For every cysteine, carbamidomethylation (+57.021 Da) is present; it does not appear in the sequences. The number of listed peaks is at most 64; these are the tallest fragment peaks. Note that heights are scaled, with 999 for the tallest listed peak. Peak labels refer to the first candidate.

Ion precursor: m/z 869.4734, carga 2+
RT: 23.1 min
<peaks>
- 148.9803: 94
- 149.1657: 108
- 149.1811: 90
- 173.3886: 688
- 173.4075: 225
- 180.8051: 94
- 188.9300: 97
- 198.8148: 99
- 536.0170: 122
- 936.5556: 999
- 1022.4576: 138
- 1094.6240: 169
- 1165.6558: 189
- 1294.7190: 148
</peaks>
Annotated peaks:
936.5556  y9
1165.6558  y12
1094.6240  y11
1294.7190  y13
Peptide: TSIAAEASAPPPEKVAAK
Confidence: toss-up

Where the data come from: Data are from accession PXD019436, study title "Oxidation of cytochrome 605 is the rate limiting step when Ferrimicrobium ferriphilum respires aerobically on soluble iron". Source species: Ferrimicrobium acidiphilum DSM 19497. Proteins were cut into peptides with trypsin. Acquisition: HCD on Orbitrap Fusion.